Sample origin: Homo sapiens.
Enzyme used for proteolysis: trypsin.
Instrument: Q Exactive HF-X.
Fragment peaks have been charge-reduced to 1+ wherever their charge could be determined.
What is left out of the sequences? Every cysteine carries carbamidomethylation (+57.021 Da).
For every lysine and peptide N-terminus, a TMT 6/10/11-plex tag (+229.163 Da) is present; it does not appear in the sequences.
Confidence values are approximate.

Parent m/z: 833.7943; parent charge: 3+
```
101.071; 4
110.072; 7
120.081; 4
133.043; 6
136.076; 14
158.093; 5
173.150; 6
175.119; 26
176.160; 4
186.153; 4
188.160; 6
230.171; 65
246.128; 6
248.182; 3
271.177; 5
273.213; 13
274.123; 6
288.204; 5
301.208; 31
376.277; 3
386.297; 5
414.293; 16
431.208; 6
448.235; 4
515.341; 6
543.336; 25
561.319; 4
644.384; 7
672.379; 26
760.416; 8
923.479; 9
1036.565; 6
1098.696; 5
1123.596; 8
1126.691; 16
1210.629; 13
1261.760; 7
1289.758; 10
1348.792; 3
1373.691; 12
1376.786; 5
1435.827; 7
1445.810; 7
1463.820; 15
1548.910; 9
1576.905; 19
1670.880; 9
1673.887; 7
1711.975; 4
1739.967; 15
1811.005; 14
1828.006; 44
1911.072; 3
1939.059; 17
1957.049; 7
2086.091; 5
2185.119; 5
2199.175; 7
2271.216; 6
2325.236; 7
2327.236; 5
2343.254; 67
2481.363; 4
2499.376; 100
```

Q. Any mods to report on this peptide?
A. No modification to report.

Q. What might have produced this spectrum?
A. ALEEPKYSSLYAQLCLR [firm, 99%]

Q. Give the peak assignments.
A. 101.07 imm. Q | 133.04 imm. C(cam) | 136.08 imm. Y | 158.09 y1-NH3 | 175.12 y1 | 230.17 tag ion | 246.13 internal LC-CO | 271.18 y2-NH3 | 273.21 a1 | 274.12 internal LC | 288.20 y2 | 301.21 b1 | 386.30 a2 | 414.29 b2 | 431.21 y3-NH3 | 448.24 y3 | 515.34 a3 | 543.34 b3 | 561.32 y4 | 644.38 a4 | 672.38 b4 | 760.42 y6 | 923.48 y7 | 1036.57 y8 | 1098.70 a6 | 1123.60 y9 | 1126.69 b6 | 1210.63 y10 | 1261.76 a7 | 1289.76 b7 | 1348.79 a8 | 1373.69 y11 | 1376.79 b8 | 1435.83 a9 | 1445.81 b9-H2O | 1463.82 b9 | 1548.91 a10 | 1576.91 b10 | 1711.98 a11 | 1739.97 b11 | 1811.01 b12 | 1828.01 y13 | 1911.07 a13 | 1939.06 b13 | 1957.05 y14 | 2086.09 y15 | 2199.18 y16 | 2499.38 parent

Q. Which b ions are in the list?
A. b1, b2, b3, b4, b6, b7, b8, b9, b10, b11, b12 and b13.

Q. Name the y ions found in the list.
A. y1, y2, y3, y4, y6, y7, y8, y9, y10, y11, y13, y14, y15 and y16.